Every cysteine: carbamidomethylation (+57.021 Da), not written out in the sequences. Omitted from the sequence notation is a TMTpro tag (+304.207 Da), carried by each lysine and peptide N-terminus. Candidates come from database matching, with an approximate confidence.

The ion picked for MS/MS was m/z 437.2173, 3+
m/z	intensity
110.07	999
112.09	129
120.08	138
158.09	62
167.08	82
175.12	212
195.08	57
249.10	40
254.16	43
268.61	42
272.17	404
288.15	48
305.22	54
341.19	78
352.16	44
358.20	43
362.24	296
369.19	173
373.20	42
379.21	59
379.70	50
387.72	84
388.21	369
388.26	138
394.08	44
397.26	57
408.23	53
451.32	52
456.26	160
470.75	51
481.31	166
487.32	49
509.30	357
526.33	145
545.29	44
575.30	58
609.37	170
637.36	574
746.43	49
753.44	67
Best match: GFQHPS(ph)PR (firm)
Modified residues: phosphorylation on S6; Calculated monoisotopic mass: 1308.6301 Da; Share of listed intensity explained: 70%; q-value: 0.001; Source protein: Double-stranded RNA-specific adenosine deaminase (ADAR, P55265); Species: Homo sapiens; Order taken from the database: P5-S6
What each peak is:
110.07: imm H
112.09: imm R-NH3
120.08: imm F
158.09: y1-NH3+
175.12: y1+
254.16: y2-H2O+
268.61: y4++
272.17: y2+
288.15: y5-H3PO4++
305.22: intact tag
341.19: y3-H3PO4+
362.24: b1+
379.21: b4-NH3++
387.72: b4++
470.75: b6-H3PO4++
481.31: a2+
509.30: b2+
575.30: y5-H3PO4+
609.37: a3+
637.36: b3+

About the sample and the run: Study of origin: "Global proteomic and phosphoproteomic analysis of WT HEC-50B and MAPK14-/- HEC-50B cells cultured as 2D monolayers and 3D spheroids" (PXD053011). Origin (species): Homo sapiens. Sample conditions: strain: HEC-50B; material: cells; time: 12 days culture; extract: phosphopeptides (Fe-NTA enrichment); mixed conditions: wild type and MAPK14 knockout, 2D monolayer and 3D spheroid; fraction: 2. Proteins were digested with trypsin. For these measurements the instrument was Orbitrap Exploris 480 and fragmentation was done by HCD.